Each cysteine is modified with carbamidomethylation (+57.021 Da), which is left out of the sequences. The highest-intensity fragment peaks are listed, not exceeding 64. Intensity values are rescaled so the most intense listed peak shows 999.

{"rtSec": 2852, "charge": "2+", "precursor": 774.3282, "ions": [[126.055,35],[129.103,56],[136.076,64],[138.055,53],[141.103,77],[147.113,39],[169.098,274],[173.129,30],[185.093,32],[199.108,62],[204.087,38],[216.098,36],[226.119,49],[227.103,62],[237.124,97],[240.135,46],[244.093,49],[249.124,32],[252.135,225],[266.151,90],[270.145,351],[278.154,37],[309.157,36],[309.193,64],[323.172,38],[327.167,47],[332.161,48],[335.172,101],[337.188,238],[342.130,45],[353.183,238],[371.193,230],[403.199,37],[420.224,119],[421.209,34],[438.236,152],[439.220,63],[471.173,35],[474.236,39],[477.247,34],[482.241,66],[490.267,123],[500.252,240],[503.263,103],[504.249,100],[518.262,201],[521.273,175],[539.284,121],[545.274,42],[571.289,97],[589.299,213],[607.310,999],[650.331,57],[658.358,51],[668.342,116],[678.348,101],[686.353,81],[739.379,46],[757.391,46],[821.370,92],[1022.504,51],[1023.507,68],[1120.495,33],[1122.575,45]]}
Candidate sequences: {"PEDELETDDPEMK": "70%"}
Fragment matches: y1-H2O 129.10 | y1 147.11 | a2 199.11 | b2 227.10 | y2 278.15 | b3 342.13 | b4 471.17 | y4 504.25

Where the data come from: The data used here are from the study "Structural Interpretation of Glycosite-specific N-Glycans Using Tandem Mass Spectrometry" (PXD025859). Sample conditions: organism: Mus musculus; material: brain; treatment: sialidase. Digestion enzyme: trypsin. Setup: Orbitrap Fusion Lumos, HCD.